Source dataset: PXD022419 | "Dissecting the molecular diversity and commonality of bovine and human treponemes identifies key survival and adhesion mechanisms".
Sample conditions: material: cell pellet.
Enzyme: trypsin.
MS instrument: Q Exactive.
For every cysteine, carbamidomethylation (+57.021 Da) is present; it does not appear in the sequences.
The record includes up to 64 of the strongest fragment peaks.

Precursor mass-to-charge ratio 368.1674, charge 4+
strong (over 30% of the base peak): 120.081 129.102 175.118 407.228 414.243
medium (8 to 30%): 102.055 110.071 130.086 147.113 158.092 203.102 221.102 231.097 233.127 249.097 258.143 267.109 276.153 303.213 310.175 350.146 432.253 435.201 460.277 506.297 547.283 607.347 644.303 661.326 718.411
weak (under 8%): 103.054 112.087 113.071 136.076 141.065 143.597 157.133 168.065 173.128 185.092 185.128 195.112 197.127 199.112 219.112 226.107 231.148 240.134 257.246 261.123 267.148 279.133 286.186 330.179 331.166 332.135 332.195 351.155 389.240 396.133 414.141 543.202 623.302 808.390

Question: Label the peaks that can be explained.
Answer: 102.055 (E immonium) | 110.071 (H immonium) | 112.087 (R-NH3 immonium) | 120.081 (F immonium) | 143.597 (y2-NH3^2) | 158.092 (y1-NH3) | 175.118 (y1) | 203.102 (a2) | 231.097 (b2) | 240.134 (internal-EK-H2O) | 249.097 (internal-EH-H2O) | 258.143 (internal-EK) | 267.109 (internal-EH) | 286.186 (y2-NH3) | 303.213 (y2) | 331.166 (y5^2) | 350.146 (b3-H2O) | 396.133 (internal-EHM(+15.99)-H2O) | 414.141 (internal-EHM(+15.99)) | 414.243 (y3-H2O) | 432.253 (y3) | 547.283 (y4) | 644.303 (y5-NH3) | 661.326 (y5) | 808.390 (y6)

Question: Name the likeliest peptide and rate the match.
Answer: TEHM(+15.99)FFNDEKR (99%)